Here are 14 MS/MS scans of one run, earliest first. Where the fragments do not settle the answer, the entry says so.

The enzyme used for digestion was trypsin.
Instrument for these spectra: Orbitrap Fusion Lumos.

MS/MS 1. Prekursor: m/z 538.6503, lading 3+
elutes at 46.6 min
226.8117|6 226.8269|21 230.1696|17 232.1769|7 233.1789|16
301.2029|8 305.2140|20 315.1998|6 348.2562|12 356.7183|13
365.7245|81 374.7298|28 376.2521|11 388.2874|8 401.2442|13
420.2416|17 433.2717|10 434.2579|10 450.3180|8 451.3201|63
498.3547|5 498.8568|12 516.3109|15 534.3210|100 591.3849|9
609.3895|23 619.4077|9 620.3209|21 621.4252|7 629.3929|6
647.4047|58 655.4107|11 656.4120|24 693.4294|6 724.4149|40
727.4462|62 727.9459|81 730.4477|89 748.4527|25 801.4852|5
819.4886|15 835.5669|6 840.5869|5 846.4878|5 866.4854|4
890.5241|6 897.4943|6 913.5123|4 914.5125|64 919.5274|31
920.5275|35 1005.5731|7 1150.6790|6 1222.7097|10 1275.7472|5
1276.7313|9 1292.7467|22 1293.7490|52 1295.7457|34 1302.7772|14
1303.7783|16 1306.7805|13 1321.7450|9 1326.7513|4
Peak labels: 305.2140 tag ion; 348.2562 a(1); 376.2521 b(1); 433.2717 b(2); 451.3201 y(1); 516.3109 b(3)-H2O; 534.3210 b(3); 609.3895 y(3); 619.4077 a(4); 629.3929 b(4)-H2O; 647.4047 b(4); 724.4149 y(4); 730.4477 b(5)-H2O; 748.4527 b(5); 801.4852 b(6)-H2O; 819.4886 b(6); 866.4854 y(6); 890.5241 b(7)
Proposed peptides:
* [+304.2071]-AGTITAAN[+0.9840]ASK[+304.2071] (near certain)

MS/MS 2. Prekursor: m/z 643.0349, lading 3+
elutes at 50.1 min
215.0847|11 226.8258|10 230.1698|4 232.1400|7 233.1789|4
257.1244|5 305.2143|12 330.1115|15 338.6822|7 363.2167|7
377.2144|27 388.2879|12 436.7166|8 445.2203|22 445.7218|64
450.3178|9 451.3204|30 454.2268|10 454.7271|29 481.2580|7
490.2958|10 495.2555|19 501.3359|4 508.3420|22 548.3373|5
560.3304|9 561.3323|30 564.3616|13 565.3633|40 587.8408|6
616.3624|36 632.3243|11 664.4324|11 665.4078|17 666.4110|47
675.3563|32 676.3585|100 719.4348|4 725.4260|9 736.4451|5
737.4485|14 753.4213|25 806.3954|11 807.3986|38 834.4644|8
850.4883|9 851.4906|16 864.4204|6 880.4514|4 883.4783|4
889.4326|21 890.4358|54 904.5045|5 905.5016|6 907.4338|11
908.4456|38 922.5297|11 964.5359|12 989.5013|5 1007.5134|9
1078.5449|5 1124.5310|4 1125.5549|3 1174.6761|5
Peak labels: 305.2143 tag ion; 377.2144 b(4) 2+; 451.3204 y(1); 501.3359 b(2); 508.3420 y(2); 587.8408 y(10) 2+; 616.3624 b(3); 664.4324 y(4); 725.4260 a(4); 753.4213 b(4); 964.5359 y(8); 1174.6761 y(10)
Proposed peptides:
* [+304.2071]-PVDHPLGGGEGVGK[+304.2071] (very likely)
* [+304.2071]-PVDHPLGGGEVGGK[+304.2071] (long shot)
Two adjacent residues could be the other way round.

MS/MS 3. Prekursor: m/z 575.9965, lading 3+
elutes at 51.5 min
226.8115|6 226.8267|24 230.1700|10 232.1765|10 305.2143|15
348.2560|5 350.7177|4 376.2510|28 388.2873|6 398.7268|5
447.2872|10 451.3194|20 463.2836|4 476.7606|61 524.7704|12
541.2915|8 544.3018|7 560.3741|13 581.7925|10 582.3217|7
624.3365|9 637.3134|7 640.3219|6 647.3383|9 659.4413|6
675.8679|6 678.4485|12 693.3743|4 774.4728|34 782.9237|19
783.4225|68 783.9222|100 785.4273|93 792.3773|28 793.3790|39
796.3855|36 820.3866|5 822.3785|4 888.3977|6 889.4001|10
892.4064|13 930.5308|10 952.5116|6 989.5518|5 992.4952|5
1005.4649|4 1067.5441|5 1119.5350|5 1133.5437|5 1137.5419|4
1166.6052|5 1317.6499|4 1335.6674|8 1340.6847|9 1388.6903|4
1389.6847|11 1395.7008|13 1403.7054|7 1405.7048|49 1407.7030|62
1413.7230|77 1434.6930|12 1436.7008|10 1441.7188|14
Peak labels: 305.2143 tag ion; 348.2560 a(1); 376.2510 b(1); 447.2872 b(2); 451.3194 y(1); 476.7606 y(5) 2+; 524.7704 b(7) 2+; 560.3741 b(3); 581.7925 b(8) 2+; 659.4413 b(4); 675.8679 y(9) 2+; 678.4485 y(3); 774.4728 b(5); 952.5116 y(5); 1067.5441 y(6); 1166.6052 y(7)
Proposed peptides:
* [+304.2071]-AALVDHDNIK[+304.2071] and a sodium ion in place of a proton (+21.982 Da), position not fixed by the fragments (very likely)

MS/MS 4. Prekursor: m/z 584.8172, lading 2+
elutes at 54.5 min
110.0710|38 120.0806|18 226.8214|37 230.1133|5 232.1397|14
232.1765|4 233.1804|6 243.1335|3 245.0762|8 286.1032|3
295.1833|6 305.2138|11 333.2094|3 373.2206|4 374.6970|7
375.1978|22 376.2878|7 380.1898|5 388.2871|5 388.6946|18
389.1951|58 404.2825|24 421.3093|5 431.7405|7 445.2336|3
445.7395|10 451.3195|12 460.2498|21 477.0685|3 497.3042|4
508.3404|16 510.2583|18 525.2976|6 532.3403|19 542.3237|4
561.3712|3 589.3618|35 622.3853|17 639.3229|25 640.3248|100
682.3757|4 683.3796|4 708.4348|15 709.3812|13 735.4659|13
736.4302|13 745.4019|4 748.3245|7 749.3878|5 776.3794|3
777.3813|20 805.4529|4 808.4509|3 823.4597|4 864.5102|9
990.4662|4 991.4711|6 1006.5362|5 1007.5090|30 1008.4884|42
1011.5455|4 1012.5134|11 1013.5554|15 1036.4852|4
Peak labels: 232.1397 y(2); 305.2138 tag ion; 376.2878 a(1); 404.2825 b(1); 460.2498 y(4); 709.3812 b(3); 748.3245 y(6)-NH3; 808.4509 b(4)
Proposed peptides:
* [+304.2071]-VW[+3.9949]DVEGR (toss-up)

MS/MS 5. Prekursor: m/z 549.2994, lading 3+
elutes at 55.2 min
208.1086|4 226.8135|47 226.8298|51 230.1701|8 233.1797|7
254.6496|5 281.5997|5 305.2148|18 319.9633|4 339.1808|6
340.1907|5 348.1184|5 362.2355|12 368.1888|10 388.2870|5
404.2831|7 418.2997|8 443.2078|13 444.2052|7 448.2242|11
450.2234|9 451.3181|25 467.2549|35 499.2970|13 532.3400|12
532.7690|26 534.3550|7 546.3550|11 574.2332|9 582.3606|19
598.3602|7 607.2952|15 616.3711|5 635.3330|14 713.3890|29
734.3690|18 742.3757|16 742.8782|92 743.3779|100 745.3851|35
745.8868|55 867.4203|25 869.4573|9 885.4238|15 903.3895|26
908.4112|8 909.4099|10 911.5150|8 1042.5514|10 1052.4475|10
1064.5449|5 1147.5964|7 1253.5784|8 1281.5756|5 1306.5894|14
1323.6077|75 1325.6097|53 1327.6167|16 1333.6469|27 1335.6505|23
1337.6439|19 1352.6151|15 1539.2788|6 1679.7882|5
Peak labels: 305.2148 tag ion; 362.2355 b(1); 451.3181 y(1); 467.2549 y(5) 2+; 499.2970 b(2); 532.7690 b(7) 2+; 582.3606 y(2); 598.3602 b(3); 713.3890 b(4); 1147.5964 y(7)
Proposed peptides:
* [+304.2071]-GHVDLTDMK[+304.2071] and a sodium ion in place of a proton (+21.982 Da), position not fixed by the fragments (very likely)

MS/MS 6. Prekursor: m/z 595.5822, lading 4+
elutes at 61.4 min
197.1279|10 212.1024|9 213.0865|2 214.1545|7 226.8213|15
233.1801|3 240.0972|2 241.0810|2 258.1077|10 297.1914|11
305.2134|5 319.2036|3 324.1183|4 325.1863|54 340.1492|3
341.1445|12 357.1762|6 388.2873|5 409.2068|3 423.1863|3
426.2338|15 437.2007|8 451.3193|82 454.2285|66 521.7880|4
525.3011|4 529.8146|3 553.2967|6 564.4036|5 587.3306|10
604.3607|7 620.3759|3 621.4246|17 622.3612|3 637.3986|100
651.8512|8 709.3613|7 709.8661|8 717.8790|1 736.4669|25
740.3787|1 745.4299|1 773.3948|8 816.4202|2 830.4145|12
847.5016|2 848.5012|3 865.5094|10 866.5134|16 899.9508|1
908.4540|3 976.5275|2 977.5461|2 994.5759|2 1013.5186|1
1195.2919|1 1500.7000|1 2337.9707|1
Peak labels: 305.2134 tag ion; 451.3193 y(1); 529.8146 b(7) 2+; 564.4036 y(2); 587.3306 b(8) 2+; 604.3607 b(3); 621.4246 y(3); 651.8512 b(9) 2+; 709.3613 b(10) 2+; 709.8661 b(10) 2+ iso1; 773.3948 b(11) 2+; 830.4145 b(12) 2+; 899.9508 b(14)-NH3 2+; 908.4540 b(14) 2+
Proposed peptides:
* [+304.2071]-LADLRGQN[+0.9840]EDQNVGIK[+304.2071] (very likely)
* [+304.2071]-LADLRGQ[+0.9840]NEDQNVGIK[+304.2071] (long shot)
The doubt is over which residue is modified.

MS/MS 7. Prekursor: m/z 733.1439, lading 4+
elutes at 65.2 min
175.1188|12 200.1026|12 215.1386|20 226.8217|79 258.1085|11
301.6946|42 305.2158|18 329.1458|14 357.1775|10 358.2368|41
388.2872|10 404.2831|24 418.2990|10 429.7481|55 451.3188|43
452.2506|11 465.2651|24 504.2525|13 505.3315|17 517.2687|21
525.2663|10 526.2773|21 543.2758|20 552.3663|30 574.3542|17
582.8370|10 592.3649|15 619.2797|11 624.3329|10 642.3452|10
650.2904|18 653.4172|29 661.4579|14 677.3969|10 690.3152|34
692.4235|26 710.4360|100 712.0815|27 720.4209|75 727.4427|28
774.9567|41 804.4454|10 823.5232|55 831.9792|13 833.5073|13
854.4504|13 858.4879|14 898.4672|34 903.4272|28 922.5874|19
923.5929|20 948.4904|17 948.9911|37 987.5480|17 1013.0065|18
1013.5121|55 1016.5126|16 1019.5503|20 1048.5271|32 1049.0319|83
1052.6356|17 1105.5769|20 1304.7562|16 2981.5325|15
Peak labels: 175.1188 y(1); 305.2158 tag ion; 404.2831 b(1); 505.3315 b(2); 574.3542 b(3)-H2O; 592.3649 b(3); 650.2904 y(5); 692.4235 a(4); 720.4209 b(4); 833.5073 b(5); 854.4504 y(14) 2+; 948.4904 y(16) 2+; 948.9911 y(16) 2+ iso1; 1013.0065 y(17) 2+; 1013.5121 y(17) 2+ iso1; 1048.5271 y(18) 2+; 1049.0319 y(18) 2+ iso1
Proposed peptides:
* [+304.2071]-VTSQIAETSHLRPNEVVIMTNER selected as M+1 (very likely)

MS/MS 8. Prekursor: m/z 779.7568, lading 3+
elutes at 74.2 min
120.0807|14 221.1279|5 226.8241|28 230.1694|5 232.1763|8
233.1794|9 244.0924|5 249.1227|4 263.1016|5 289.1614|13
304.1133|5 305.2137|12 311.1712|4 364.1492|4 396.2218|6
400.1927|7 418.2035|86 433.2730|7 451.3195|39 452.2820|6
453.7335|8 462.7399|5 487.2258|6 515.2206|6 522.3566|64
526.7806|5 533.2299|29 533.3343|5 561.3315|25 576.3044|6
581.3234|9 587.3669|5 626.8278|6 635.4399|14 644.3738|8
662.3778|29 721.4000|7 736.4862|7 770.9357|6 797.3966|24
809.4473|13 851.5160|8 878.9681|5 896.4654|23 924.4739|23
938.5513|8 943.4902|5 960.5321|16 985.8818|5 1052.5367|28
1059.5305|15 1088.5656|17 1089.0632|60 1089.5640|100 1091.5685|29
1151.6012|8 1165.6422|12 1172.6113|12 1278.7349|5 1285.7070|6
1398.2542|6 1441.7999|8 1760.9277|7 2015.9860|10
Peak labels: 120.0807 F immonium; 304.1133 int(SDT); 305.2137 tag ion; 364.1492 int(TFD); 433.2730 b(1); 451.3195 y(1); 522.3566 y(2); 533.3343 a(3); 561.3315 b(3); 635.4399 y(3); 644.3738 b(4)-H2O; 662.3778 b(4); 736.4862 y(4); 809.4473 b(5); 851.5160 y(5); 924.4739 b(6); 938.5513 y(6); 1052.5367 b(7); 1151.6012 b(8)
Proposed peptides:
* [+304.2071]-QGATFDQVTFSDTIAK[+304.2071] (near certain)
Another precursor seems to contribute: [+304.2071]-FESEVYILSK[+304.2071]DEGGR (3+, m/z 779.76): 289.1614 y(3); 418.2035 y(4); 533.2299 y(5); 581.3234 b(2); 797.3966 b(4); 896.4654 b(5); 1059.5305 b(6); 1165.6422 y(8); 1172.6113 b(7); 1278.7349 y(9); 1285.7070 b(8); 1441.7999 y(10)

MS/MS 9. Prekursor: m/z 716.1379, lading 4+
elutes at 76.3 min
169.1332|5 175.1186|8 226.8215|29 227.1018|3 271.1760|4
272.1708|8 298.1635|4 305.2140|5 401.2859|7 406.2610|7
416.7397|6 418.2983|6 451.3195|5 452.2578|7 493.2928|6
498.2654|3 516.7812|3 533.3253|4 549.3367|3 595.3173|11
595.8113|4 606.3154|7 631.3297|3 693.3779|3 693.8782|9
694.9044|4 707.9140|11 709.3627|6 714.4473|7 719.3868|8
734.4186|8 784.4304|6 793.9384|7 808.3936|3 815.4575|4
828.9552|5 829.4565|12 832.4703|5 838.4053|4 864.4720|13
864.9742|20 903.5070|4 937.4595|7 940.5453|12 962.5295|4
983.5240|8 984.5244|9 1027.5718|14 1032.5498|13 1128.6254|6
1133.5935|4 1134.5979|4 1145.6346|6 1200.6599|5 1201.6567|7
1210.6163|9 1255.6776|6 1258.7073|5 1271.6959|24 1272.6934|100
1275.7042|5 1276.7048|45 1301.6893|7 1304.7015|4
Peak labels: 175.1186 y(1); 272.1708 y(2); 298.1635 y(5) 2+; 305.2140 tag ion; 498.2654 y(4); 595.3173 y(5); 693.3779 b(9) 2+; 693.8782 b(9) 2+ iso1; 709.3627 y(6); 784.4304 b(11)-H2O 2+; 828.9552 b(12) 2+; 829.4565 b(12) 2+ iso1; 838.4053 y(7); 864.4720 b(13) 2+; 864.9742 b(13) 2+ iso1; 962.5295 b(15) 2+; 1133.5935 y(10); 1134.5979 y(10) iso1
Proposed peptides:
* [+304.2071]-QVAWDRPLDLSAAPVVENPPEPR selected as M+1 (very likely)

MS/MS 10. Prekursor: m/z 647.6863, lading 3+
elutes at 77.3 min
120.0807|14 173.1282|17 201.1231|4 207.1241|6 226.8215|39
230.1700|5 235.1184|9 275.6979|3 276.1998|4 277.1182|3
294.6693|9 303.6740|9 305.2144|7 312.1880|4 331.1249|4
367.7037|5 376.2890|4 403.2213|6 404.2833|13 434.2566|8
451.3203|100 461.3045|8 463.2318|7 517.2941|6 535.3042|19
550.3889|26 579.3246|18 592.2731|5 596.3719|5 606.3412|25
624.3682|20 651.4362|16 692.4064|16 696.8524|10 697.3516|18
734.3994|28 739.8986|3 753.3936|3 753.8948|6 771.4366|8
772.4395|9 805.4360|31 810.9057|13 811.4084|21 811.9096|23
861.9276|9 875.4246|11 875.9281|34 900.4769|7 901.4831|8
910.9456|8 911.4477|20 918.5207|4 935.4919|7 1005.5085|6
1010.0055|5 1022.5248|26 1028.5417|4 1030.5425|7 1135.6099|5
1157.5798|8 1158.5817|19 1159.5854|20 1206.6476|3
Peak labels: 120.0807 F immonium; 305.2144 tag ion; 331.1249 int(SNE); 434.2566 b(1); 517.2941 b(2)-H2O; 535.3042 b(2); 579.3246 y(5); 606.3412 b(3); 692.4064 y(6); 734.3994 b(4); 753.8948 y(14) 2+; 805.4360 b(5); 918.5207 b(6); 935.4919 y(8); 1022.5248 y(9); 1135.6099 y(10); 1206.6476 y(11)
Proposed peptides:
* [+304.2071]-ETAQAISNELGFTVR selected as M+1 (near certain)

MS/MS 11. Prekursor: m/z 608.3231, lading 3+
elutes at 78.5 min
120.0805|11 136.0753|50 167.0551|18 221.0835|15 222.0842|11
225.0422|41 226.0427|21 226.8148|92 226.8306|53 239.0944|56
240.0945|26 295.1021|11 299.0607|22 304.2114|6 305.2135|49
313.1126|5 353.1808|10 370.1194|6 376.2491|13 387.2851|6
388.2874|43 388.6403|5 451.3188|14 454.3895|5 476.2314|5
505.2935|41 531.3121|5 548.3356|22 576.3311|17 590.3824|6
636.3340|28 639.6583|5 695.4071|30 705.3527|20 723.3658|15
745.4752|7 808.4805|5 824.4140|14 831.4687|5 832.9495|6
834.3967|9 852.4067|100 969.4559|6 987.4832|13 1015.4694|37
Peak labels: 120.0805 F immonium; 136.0753 Y immonium; 305.2135 tag ion; 376.2491 b(1); 451.3188 y(1); 505.2935 b(2); 531.3121 y(2)-NH3; 548.3356 y(2); 636.3340 b(3); 695.4071 y(3); 705.3527 b(4)-H2O; 723.3658 b(4); 808.4805 y(4); 824.4140 a(5); 834.3967 b(5)-H2O; 852.4067 b(5); 1015.4694 b(6)
Proposed peptides:
* [+304.2071]-AEMSEYLFD[-18.0106]K[+304.2071] (very likely)

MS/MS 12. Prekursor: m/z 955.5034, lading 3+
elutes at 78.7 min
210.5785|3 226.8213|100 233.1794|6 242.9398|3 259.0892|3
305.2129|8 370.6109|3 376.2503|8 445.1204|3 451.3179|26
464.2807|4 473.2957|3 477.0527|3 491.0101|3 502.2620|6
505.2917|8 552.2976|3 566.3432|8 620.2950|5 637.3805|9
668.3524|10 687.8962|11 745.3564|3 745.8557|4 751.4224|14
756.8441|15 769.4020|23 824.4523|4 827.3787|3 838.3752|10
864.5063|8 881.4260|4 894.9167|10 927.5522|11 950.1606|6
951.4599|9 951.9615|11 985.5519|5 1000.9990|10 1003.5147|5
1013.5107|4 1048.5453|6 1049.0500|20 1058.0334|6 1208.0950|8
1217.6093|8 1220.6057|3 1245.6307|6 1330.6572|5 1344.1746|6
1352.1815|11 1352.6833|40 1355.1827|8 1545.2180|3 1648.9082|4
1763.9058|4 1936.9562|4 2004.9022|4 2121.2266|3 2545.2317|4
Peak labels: 305.2129 tag ion; 376.2503 b(1); 451.3179 y(1); 502.2620 b(6) 2+; 505.2917 b(2); 566.3432 y(2); 637.3805 y(3); 668.3524 b(3); 751.4224 y(4); 756.8441 b(11) 2+; 769.4020 b(4); 824.4523 y(12) 2+; 838.3752 b(12) 2+; 864.5063 y(5); 894.9167 b(13) 2+; 951.4599 b(14) 2+; 951.9615 b(14) 2+ iso1; 1000.9990 b(15) 2+; 1003.5147 b(6); 1048.5453 y(16) 2+; 1217.6093 b(8)
Proposed peptides:
* [+304.2071]-AEYTPHVDTGDYIIVLNADK[+304.2071] plus a sodium ion in place of a proton (+21.982 Da), site not determined (very likely)

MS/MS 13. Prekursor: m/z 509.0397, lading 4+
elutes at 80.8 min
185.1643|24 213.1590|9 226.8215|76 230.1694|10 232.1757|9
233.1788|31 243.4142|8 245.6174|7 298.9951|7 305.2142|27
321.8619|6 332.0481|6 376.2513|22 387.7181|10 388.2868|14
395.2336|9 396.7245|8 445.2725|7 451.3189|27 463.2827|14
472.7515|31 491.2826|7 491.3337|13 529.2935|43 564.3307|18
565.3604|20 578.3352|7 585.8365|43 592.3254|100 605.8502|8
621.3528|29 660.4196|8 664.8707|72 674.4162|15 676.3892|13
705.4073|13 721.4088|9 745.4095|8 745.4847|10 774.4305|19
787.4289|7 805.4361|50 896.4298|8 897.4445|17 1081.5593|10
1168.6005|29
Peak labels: 185.1643 int(IV-CO); 213.1590 int(IV); 305.2142 tag ion; 376.2513 b(1); 445.2725 b(2)-H2O; 451.3189 y(1); 463.2827 b(2); 472.7515 y(6) 2+; 529.2935 y(7) 2+; 564.3307 a(3); 565.3604 y(3); 585.8365 y(8) 2+; 592.3254 b(3); 621.3528 y(9) 2+; 664.8707 y(10) 2+; 676.3892 y(4)-H2O; 705.4073 b(4); 721.4088 y(11) 2+; 774.4305 b(5)-H2O
Proposed peptides:
* [+304.2071]-ASEISALIVEEGGK[+304.2071] plus a sodium ion in place of a proton (+21.982 Da), site not determined (very likely)

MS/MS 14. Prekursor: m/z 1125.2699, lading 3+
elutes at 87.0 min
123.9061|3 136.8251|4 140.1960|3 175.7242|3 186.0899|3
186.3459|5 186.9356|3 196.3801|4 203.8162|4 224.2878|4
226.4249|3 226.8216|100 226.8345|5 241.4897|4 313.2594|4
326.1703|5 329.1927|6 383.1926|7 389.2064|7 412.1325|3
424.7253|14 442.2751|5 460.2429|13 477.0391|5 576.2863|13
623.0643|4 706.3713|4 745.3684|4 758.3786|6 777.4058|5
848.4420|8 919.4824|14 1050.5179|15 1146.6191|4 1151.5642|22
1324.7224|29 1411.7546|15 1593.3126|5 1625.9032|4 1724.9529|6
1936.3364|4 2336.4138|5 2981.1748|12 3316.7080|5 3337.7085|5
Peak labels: 329.1927 y(3); 442.2751 y(4); 706.3713 b(4); 777.4058 b(5); 848.4420 b(6); 919.4824 b(7); 1050.5179 b(8); 1151.5642 b(9); 1324.7224 y(13); 1411.7546 y(14); 1724.9529 y(17)
Proposed peptides:
* [+304.2071]-SAENAAAMTP[+15.9949]EVGVVTLSPGSVNVLSELPGR selected as M+1 (very likely)